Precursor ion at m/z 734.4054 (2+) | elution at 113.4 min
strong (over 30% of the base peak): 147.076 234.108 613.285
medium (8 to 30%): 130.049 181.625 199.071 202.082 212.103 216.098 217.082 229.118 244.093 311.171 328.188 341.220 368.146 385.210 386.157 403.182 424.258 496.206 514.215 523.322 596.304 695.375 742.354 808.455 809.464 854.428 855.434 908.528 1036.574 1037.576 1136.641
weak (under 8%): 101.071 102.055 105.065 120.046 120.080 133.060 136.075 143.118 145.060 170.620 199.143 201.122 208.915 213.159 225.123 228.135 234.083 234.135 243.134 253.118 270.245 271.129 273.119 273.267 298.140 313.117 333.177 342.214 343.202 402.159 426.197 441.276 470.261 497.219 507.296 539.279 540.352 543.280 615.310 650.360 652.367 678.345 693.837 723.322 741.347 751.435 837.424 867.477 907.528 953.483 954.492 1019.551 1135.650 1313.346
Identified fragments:
101.071 → imm. Q
102.055 → imm. E
130.049 → y1-NH3
147.076 → y1
216.098 → y2-H2O
217.082 → y2-NH3
234.108 → y2
311.171 → int(PNV)
328.188 → int(VEV)
333.177 → y3
385.210 → b4
424.258 → int(PNVL)
426.197 → int(DPNV)
523.322 → int(PNVLV)
543.280 → y5-H2O
596.304 → b6
652.367 → int(PNVLVE)
678.345 → b7-NH3
695.375 → b7
808.455 → b8
907.528 → b9
1019.551 → b10-NH3
1036.574 → b10
1135.650 → b11
Sequence: VGLDPNVLVEVVSQ
Certainty: firm, 99%
Mods: none | Molecular formula: C65H110N16O22 | Monoisotopic mass: 1466.7981 Da | Bond coverage: 9 of 13 | Peptide ends: one end was not made by the enzyme | Order not fixed by the main ion series: V1-D4, P5-N6

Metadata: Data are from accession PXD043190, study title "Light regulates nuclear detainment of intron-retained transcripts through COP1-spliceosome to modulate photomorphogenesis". In terms of species, the sample is from Arabidopsis thaliana. Sample details: genotype: DCS2 overexpression (YFP tag); treatment: immunoprecipitation bait DCS2 (YFP tag). Proteins were subjected to digestion with trypsin. Spectra were acquired by HCD fragmentation; the instrument was Orbitrap Fusion.